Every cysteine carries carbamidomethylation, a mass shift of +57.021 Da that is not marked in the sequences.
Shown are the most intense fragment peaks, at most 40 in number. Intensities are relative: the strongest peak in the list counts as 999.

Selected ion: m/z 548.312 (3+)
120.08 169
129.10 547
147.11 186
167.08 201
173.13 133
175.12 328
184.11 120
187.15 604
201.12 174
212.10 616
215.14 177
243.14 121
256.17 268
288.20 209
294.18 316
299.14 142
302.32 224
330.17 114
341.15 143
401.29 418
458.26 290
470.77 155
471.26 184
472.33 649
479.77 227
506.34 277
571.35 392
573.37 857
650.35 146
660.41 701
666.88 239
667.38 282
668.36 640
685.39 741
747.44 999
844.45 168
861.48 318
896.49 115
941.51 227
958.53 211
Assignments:
  175.12 y1 +R
  288.20 y2 +L
  401.29 y3 +L
  472.33 y4 +A
  573.37 y5 +T
  660.41 y6 +S
  747.44 y7 +S
  861.48 y8 +N
  958.53 y9 +P
  479.77 y9++
  458.26 b4
  571.35 b5 +L
  685.39 b6 +N
  896.49 b8 +PN
  844.45 y8-NH3
  941.51 y9-NH3
  470.77 y9-H2O++
  471.26 y9-NH3++
  667.38 b6-H2O
  668.36 b6-NH3
  173.13 internal-SL-CO
  184.11 internal-NP-CO
  201.12 internal-SL
  212.10 internal-NP
  215.14 internal-LE-CO
  243.14 internal-LE
  299.14 internal-PNS
  330.17 internal-SLE
Top candidate: KSLELNPNSSTALLR
Confidence: confident
PTMs: none
Calculated monoisotopic mass: 1641.9050 Da
Explained intensity: 75%
Bonds covered: 11 of 14
Measured neutral mass: 1641.914 Da

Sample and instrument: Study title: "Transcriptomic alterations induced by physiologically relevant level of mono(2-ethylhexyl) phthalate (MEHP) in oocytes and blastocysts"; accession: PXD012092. The analysed material came from Bos taurus. The sample: material: in vitro matured oocytes (pool of 200). The digest was prepared with trypsin. Data acquired on Q Exactive.